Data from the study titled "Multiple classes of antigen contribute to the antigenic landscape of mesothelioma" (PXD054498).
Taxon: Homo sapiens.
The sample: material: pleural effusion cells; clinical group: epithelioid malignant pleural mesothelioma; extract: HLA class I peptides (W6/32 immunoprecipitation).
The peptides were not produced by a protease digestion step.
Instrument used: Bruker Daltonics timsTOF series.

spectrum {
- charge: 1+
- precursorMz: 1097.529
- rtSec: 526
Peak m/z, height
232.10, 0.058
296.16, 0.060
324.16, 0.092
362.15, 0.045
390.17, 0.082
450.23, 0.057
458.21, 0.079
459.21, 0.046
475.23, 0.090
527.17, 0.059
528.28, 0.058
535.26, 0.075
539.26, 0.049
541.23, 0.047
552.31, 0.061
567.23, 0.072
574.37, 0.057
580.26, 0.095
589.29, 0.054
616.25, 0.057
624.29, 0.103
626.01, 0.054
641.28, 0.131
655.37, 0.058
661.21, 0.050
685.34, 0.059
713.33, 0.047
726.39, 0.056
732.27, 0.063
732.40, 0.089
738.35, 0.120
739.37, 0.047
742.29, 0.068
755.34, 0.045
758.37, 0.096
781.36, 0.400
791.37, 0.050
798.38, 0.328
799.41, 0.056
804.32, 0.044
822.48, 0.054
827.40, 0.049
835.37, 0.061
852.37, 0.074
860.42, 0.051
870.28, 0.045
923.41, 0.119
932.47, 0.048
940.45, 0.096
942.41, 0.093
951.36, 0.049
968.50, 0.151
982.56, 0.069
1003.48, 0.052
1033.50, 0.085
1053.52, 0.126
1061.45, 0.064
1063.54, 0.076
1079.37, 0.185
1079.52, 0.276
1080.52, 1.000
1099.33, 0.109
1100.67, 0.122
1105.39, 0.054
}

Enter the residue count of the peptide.
Its length is 9 residues.

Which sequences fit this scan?
EVAPPEYHR, 98%

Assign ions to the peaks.
475.23 y3 | 798.38 y6 | 968.50 y8 | 923.41 b8 | 781.36 y6-NH3 | 852.37 y7-NH3 | 1079.52 precursor-H2O | 1080.52 precursor-NH3 | 324.16 internal-PPE | 390.17 internal-PEY

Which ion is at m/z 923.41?
mz=923.41; ion=b8; description=the first 8 residues (EVAPPEYH), charge 1+

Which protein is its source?
Mortality factor 4-like protein 1 (MORF4L1, Q9UBU8), residues 351 to 359.

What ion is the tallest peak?
mz=1080.52; ion=precursor-NH3; description=the whole peptide after loss of ammonia